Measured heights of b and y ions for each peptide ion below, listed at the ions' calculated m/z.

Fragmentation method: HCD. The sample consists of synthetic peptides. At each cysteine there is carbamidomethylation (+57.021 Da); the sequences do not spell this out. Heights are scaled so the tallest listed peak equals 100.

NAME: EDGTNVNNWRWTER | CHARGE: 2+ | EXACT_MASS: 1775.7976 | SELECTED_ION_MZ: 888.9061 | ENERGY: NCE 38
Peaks
m/z=175.119 | intensity=58 | ann=y1
m/z=245.077 | intensity=5 | ann=b2
m/z=302.098 | intensity=5 | ann=b3
m/z=304.162 | intensity=8 | ann=y2
m/z=403.146 | intensity=4 | ann=b4
m/z=405.209 | intensity=11 | ann=y3
m/z=517.189 | intensity=4 | ann=b5
m/z=524.260 | intensity=6 | ann=y7++
m/z=581.281 | intensity=4 | ann=y8++
m/z=591.289 | intensity=25 | ann=y4
m/z=630.815 | intensity=6 | ann=y9++
m/z=687.837 | intensity=5 | ann=y10++
m/z=766.871 | intensity=100 | ann=y12++
m/z=824.385 | intensity=12 | ann=y13++
m/z=1161.555 | intensity=3 | ann=y8
m/z=1186.524 | intensity=4 | ann=b10
m/z=1473.651 | intensity=2 | ann=b12
m/z=1602.693 | intensity=4 | ann=b13
//

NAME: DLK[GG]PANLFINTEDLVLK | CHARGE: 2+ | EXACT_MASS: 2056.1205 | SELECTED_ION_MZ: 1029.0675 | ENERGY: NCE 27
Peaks
m/z=147.113 | intensity=1 | ann=y1
m/z=260.197 | intensity=4 | ann=y2
m/z=359.265 | intensity=2 | ann=y3
m/z=471.256 | intensity=100 | ann=b3
m/z=472.349 | intensity=3 | ann=y4
m/z=587.376 | intensity=2 | ann=y5
m/z=639.346 | intensity=4 | ann=b5
m/z=716.419 | intensity=1 | ann=y6
m/z=753.389 | intensity=3 | ann=b6
m/z=793.943 | intensity=17 | ann=y14++
m/z=817.467 | intensity=3 | ann=y7
m/z=866.473 | intensity=6 | ann=b7
m/z=915.012 | intensity=29 | ann=y15++
m/z=931.509 | intensity=10 | ann=y8
m/z=971.554 | intensity=2 | ann=y16++
m/z=1013.541 | intensity=3 | ann=b8
m/z=1044.594 | intensity=11 | ann=y9
m/z=1126.625 | intensity=3 | ann=b9
m/z=1191.662 | intensity=18 | ann=y10
m/z=1304.746 | intensity=8 | ann=y11
m/z=1418.789 | intensity=7 | ann=y12
m/z=1489.826 | intensity=3 | ann=y13
m/z=1586.879 | intensity=99 | ann=y14
//

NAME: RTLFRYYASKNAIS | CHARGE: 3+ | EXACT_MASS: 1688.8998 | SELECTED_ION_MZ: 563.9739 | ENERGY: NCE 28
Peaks
m/z=106.050 | intensity=4 | ann=y1
m/z=219.134 | intensity=18 | ann=y2
m/z=337.708 | intensity=8 | ann=b5++
m/z=419.240 | intensity=3 | ann=b6++
m/z=500.772 | intensity=6 | ann=b7++
m/z=536.290 | intensity=8 | ann=b8++
m/z=579.806 | intensity=21 | ann=b9++
m/z=619.341 | intensity=3 | ann=y6
m/z=643.854 | intensity=63 | ann=b10++
m/z=700.875 | intensity=55 | ann=b11++
m/z=736.394 | intensity=100 | ann=b12++
m/z=767.407 | intensity=4 | ann=y13++
m/z=792.936 | intensity=6 | ann=b13++
//

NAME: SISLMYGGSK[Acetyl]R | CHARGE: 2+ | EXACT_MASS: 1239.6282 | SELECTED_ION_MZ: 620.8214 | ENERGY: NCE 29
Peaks
m/z=175.119 | intensity=4 | ann=y1
m/z=201.123 | intensity=38 | ann=b2
m/z=288.155 | intensity=21 | ann=b3
m/z=345.224 | intensity=2 | ann=y2
m/z=355.185 | intensity=2 | ann=y6++
m/z=401.239 | intensity=10 | ann=b4
m/z=420.705 | intensity=6 | ann=y7++
m/z=432.257 | intensity=3 | ann=y3
m/z=489.278 | intensity=12 | ann=y4
m/z=520.763 | intensity=1 | ann=y9++
m/z=532.280 | intensity=3 | ann=b5
m/z=546.299 | intensity=70 | ann=y5
m/z=709.363 | intensity=100 | ann=y6
m/z=840.403 | intensity=65 | ann=y7
m/z=953.487 | intensity=16 | ann=y8
m/z=1040.519 | intensity=53 | ann=y9
//

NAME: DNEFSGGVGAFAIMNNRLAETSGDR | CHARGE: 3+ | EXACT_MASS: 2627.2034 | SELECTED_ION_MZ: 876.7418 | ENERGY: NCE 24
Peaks
m/z=175.119 | intensity=6 | ann=y1
m/z=230.077 | intensity=19 | ann=b2
m/z=359.120 | intensity=36 | ann=b3
m/z=506.188 | intensity=10 | ann=b4
m/z=593.220 | intensity=8 | ann=b5
m/z=682.323 | intensity=8 | ann=y12++
m/z=738.865 | intensity=5 | ann=y13++
m/z=774.383 | intensity=11 | ann=y14++
m/z=806.332 | intensity=5 | ann=b8
m/z=847.918 | intensity=12 | ann=y15++
m/z=883.436 | intensity=10 | ann=y16++
m/z=911.947 | intensity=73 | ann=y17++
m/z=961.481 | intensity=16 | ann=y18++
m/z=989.992 | intensity=31 | ann=y19++
m/z=1018.503 | intensity=59 | ann=y20++
m/z=1062.019 | intensity=100 | ann=y21++
m/z=1135.553 | intensity=55 | ann=y22++
m/z=1200.074 | intensity=12 | ann=y23++
//

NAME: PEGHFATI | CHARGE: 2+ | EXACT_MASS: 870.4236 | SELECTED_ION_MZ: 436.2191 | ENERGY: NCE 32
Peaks
m/z=132.102 | intensity=26 | ann=y1
m/z=211.095 | intensity=7 | ann=b4++
m/z=227.103 | intensity=8 | ann=b2
m/z=233.150 | intensity=44 | ann=y2
m/z=284.124 | intensity=5 | ann=b3
m/z=284.629 | intensity=55 | ann=b5++
m/z=304.187 | intensity=1 | ann=y3
m/z=320.148 | intensity=35 | ann=b6++
m/z=370.672 | intensity=8 | ann=b7++
m/z=421.183 | intensity=100 | ann=b4
m/z=568.251 | intensity=28 | ann=b5
m/z=588.314 | intensity=2 | ann=y5
m/z=639.289 | intensity=22 | ann=b6
m/z=645.336 | intensity=2 | ann=y6
m/z=740.336 | intensity=6 | ann=b7
m/z=774.378 | intensity=4 | ann=y7
//